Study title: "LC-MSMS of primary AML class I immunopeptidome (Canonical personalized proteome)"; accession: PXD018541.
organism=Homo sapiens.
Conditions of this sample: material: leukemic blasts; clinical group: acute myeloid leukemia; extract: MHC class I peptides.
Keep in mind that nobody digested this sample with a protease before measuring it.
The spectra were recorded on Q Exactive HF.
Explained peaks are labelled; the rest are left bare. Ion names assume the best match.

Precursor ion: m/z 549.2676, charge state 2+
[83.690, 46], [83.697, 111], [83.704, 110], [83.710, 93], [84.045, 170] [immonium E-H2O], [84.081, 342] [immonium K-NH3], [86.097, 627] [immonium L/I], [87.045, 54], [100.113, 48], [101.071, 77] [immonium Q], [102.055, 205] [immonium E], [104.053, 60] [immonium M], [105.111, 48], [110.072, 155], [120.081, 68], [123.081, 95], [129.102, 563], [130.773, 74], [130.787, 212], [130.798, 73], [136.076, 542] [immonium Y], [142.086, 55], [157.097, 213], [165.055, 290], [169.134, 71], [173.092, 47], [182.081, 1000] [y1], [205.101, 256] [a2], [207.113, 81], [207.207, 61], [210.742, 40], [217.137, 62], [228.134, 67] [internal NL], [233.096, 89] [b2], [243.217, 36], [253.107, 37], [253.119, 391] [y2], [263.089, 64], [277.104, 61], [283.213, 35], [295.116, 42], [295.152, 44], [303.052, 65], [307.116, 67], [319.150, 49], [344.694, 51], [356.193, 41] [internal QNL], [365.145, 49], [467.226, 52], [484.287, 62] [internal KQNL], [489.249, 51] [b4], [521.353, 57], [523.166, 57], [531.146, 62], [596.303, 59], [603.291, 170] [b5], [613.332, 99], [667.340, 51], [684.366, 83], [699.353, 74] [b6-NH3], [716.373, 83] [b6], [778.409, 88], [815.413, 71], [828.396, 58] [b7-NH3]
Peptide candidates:
1. TMKQNLEAY [99%]
Theoretical neutral mass: 1096.5223 Da
Error: -1.5 ppm
Cleavages seen: 6 of 8
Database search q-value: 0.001
From protein: Peregrin (BRPF1, P55201)
Order not fixed by the main ion series: T1-M2, K3-Q4